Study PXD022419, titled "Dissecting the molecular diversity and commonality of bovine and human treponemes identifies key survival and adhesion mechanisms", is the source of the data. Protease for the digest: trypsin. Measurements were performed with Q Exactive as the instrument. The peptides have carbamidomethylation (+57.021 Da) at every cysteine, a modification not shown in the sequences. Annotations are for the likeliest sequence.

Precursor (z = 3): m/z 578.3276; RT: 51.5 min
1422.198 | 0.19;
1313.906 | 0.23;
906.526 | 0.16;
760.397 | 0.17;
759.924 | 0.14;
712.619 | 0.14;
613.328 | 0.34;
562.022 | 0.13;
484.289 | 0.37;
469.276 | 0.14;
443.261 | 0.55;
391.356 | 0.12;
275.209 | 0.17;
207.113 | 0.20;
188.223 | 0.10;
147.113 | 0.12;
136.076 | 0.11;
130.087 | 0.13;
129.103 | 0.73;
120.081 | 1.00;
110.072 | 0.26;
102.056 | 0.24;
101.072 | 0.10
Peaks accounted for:
  101.072 Q immonium
  102.056 E immonium
  120.081 F immonium
  129.103 y1-H2O
  130.087 y1-NH3
  147.113 y1
  275.209 y2
  484.289 b4
  613.328 b5
  760.397 b6
Top candidate: RLVDEFSEGAQLLKK
Match confidence: high
Alternatives: none found
Elemental formula: C77H129N21O24
Calculated monoisotopic mass: 1731.9519 Da
Matched intensity: 57%
Bond coverage: 5 of 14
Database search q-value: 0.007
Precursor neutral mass: 1731.961 Da
Residues whose order the peaks leave open: R1-D4, S7-L13